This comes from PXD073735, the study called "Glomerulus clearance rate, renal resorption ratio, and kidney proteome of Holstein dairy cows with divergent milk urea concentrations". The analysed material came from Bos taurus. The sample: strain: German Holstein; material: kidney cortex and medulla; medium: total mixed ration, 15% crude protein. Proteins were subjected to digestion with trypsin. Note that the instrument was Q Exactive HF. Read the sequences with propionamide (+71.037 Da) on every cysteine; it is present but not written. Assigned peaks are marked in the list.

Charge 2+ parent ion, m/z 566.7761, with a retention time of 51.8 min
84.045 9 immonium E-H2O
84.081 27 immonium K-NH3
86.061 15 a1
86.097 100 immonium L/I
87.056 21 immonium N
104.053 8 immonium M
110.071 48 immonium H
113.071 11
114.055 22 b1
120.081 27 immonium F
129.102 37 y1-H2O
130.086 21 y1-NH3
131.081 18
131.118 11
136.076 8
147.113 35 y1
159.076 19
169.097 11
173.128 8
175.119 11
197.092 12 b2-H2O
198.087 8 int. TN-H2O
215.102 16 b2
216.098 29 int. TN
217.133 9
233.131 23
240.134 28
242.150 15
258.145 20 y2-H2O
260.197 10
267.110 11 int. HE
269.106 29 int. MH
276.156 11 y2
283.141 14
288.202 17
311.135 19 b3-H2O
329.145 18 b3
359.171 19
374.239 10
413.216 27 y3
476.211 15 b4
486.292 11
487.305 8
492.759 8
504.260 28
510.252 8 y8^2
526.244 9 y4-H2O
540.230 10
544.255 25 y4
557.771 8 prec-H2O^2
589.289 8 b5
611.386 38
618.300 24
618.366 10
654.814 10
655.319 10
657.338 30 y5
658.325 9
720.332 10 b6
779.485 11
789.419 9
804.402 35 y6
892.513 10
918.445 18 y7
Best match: [Acetyl]-ATNFLMHEK (99%)
Modifications: acetylation on the N-terminus; Monoisotopic mass: 1131.5383 Da; Precursor error: -0.6 ppm; Share of listed intensity explained: 63%; Backbone bonds with an ion: 8 of 8; Residues whose order the peaks leave open: none